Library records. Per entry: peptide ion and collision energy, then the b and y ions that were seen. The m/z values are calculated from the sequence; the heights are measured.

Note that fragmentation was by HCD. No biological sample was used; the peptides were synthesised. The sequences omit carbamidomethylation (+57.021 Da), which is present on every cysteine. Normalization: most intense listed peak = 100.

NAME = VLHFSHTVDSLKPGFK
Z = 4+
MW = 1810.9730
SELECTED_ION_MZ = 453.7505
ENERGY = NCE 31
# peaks
1. 147.113: 18 y_1
2. 213.160: 12 b_2
3. 224.631: 46 y_4²⁺
4. 288.679: 3 y_5²⁺
5. 294.181: 15 y_2
6. 345.221: 1 y_6²⁺
7. 350.219: 16 b_3
8. 351.203: 21 y_3
9. 361.193: 8 b_6²⁺
10. 388.737: 10 y_7²⁺
11. 410.228: 3 y_11³⁺
12. 411.716: 11 b_7²⁺
13. 439.238: 3 y_12³⁺
14. 446.250: 9 y_8²⁺
15. 448.255: 100 y_4
16. 461.251: 3 b_8²⁺
17. 488.261: 4 y_13³⁺
18. 495.785: 5 y_9²⁺
19. 497.287: 2 b_4
20. 518.764: 13 b_9²⁺
21. 533.947: 26 y_14³⁺
22. 546.308: 5 y_10²⁺
23. 562.280: 8 b_10²⁺
24. 571.642: 5 y_15³⁺
25. 576.350: 9 y_5
26. 584.319: 2 b_5
27. 614.838: 3 y_11²⁺
28. 658.354: 3 y_12²⁺
29. 689.434: 2 y_6
30. 721.378: 2 b_6
31. 731.888: 5 y_13²⁺
32. 776.466: 6 y_7
33. 822.426: 1 b_7
34. 891.493: 15 y_8
35. 990.562: 4 y_9
36. 1091.609: 2 y_10
37. 1123.553: 1 b_10
END

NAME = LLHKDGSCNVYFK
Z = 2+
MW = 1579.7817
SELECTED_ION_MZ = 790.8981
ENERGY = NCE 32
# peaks
1. 147.113: 29 y_1
2. 294.181: 48 y_2
3. 364.234: 74 b_3
4. 457.245: 31 y_3
5. 492.329: 7 b_4
6. 513.245: 17 b_9²⁺
7. 562.779: 22 b_10²⁺
8. 607.356: 8 b_5
9. 609.285: 14 y_10²⁺
10. 644.311: 7 b_11²⁺
11. 677.814: 100 y_11²⁺
12. 734.356: 18 y_12²⁺
13. 974.440: 24 y_8
14. 1025.483: 10 b_9
15. 1089.467: 61 y_9
16. 1124.552: 11 b_10
17. 1217.562: 48 y_10
18. 1354.621: 15 y_11
END

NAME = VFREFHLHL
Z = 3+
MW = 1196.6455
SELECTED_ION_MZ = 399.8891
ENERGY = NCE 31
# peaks
1. 132.102: 25 y_1
2. 202.126: 2 b_3²⁺
3. 247.144: 3 b_2
4. 260.156: 12 y_4²⁺
5. 266.648: 3 b_4²⁺
6. 269.161: 99 y_2
7. 333.690: 10 y_5²⁺
8. 403.245: 13 b_3
9. 408.711: 29 b_6²⁺
10. 465.253: 8 b_7²⁺
11. 476.262: 10 y_7²⁺
12. 519.304: 11 y_4
13. 532.288: 18 b_4
14. 533.783: 7 b_8²⁺
15. 549.796: 100 y_8²⁺
16. 679.356: 13 b_5
17. 795.415: 3 y_6
18. 816.415: 22 b_6
19. 929.499: 36 b_7
END

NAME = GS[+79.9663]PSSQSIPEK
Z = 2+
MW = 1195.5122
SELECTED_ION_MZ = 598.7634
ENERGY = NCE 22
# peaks
1. 147.113: 3 y_1
2. 225.027: 4 b_2
3. 276.155: 2 y_2
4. 373.208: 100 y_3
5. 409.112: 1 b_4
6. 486.292: 4 y_4
7. 486.753: 82 y_9²⁺
8. 573.324: 8 y_5
9. 624.203: 2 b_6
10. 701.383: 6 y_6
11. 711.234: 1 b_7
12. 788.415: 9 y_7
13. 824.319: 9 b_8
14. 875.447: 8 y_8
15. 972.500: 7 y_9
16. 1050.414: 1 b_10
END

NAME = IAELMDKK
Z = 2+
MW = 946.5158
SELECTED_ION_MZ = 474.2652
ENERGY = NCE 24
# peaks
1. 147.113: 9 y_1
2. 185.128: 54 b_2
3. 275.208: 43 y_2
4. 314.171: 23 b_3
5. 382.205: 12 y_6²⁺
6. 390.235: 5 y_3
7. 417.723: 26 y_7²⁺
8. 427.255: 6 b_4
9. 521.275: 19 y_4
10. 558.296: 2 b_5
11. 634.359: 33 y_5
12. 673.323: 17 b_6
13. 763.402: 100 y_6
14. 801.417: 3 b_7
15. 834.439: 80 y_7
END

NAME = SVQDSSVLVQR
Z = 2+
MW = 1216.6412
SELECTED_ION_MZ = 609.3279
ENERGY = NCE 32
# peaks
1. 175.119: 13 y_1
2. 187.108: 33 b_2
3. 303.178: 29 y_2
4. 315.166: 10 b_3
5. 402.246: 40 y_3
6. 430.193: 5 b_4
7. 515.330: 67 y_4
8. 516.278: 3 y_9²⁺
9. 517.225: 3 b_5
10. 614.398: 29 y_5
11. 701.430: 41 y_6
12. 788.462: 70 y_7
13. 903.489: 100 y_8
14. 1031.548: 72 y_9
END

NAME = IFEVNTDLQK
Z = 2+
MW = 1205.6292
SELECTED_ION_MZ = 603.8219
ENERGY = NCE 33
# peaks
1. 147.113: 45 y_1
2. 261.160: 72 b_2
3. 275.171: 23 y_2
4. 388.255: 35 y_3
5. 390.202: 29 b_3
6. 503.282: 19 y_4
7. 604.330: 54 y_5
8. 718.373: 69 y_6
9. 817.441: 70 y_7
10. 946.484: 100 y_8
11. 1093.552: 76 y_9
END

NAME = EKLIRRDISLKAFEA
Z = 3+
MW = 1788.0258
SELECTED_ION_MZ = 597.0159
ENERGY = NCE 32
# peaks
1. 219.098: 9 y_2
2. 258.145: 2 b_2
3. 366.166: 9 y_3
4. 371.229: 2 b_3
5. 398.761: 5 b_6²⁺
6. 456.275: 63 b_7²⁺
7. 512.817: 4 b_8²⁺
8. 556.333: 6 b_9²⁺
9. 565.298: 3 y_5
10. 575.317: 4 y_10²⁺
11. 612.875: 44 b_10²⁺
12. 676.922: 100 b_11²⁺
13. 712.441: 80 b_12²⁺
14. 766.451: 6 y_13²⁺
15. 785.975: 71 b_13²⁺
16. 850.496: 17 b_14²⁺
17. 878.498: 7 y_8
18. 911.542: 2 b_7
END

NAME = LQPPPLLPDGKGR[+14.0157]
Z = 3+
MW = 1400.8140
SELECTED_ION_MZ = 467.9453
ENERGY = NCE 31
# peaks
1. 189.135: 4 y_1
2. 216.140: 12 y_4²⁺
3. 242.150: 26 b_2
4. 246.156: 3 y_2
5. 322.180: 21 y_6²⁺
6. 378.722: 6 y_7²⁺
7. 431.272: 22 y_4
8. 435.264: 1 y_8²⁺
9. 483.790: 26 y_9²⁺
10. 532.317: 100 y_10²⁺
11. 546.299: 17 y_5
12. 580.843: 53 y_11²⁺
13. 643.352: 60 y_6
14. 646.392: 2 b_6
15. 756.436: 7 y_7
16. 869.520: 4 y_8
17. 966.573: 27 y_9
18. 1063.626: 4 y_10
END

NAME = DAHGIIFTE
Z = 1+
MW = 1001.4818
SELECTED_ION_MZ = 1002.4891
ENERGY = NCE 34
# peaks
1. 148.060: 1 y_1
2. 249.108: 2 y_2
3. 324.130: 31 b_3
4. 381.152: 100 b_4
5. 396.177: 1 y_3
6. 494.236: 75 b_5
7. 607.320: 31 b_6
8. 754.388: 8 b_7
9. 816.425: 5 y_7
10. 855.436: 2 b_8
END

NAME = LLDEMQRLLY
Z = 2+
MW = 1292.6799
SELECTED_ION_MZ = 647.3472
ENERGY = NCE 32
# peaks
1. 182.081: 13 y_1
2. 227.175: 27 b_2
3. 295.165: 8 y_2
4. 342.202: 9 b_3
5. 443.726: 21 b_7²⁺
6. 471.245: 4 b_4
7. 500.268: 3 b_8²⁺
8. 564.350: 10 y_4
9. 692.409: 17 y_5
10. 823.449: 23 y_6
11. 886.445: 35 b_7
12. 952.492: 30 y_7
13. 999.529: 25 b_8
14. 1067.519: 100 y_8
15. 1112.613: 7 b_9
16. 1180.603: 12 y_9
END

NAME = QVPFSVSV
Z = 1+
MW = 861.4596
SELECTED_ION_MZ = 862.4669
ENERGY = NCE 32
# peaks
1. 205.118: 20 y_2
2. 228.134: 19 b_2
3. 325.187: 9 b_3
4. 559.287: 11 b_5
5. 635.340: 100 y_6
6. 745.388: 9 b_7
END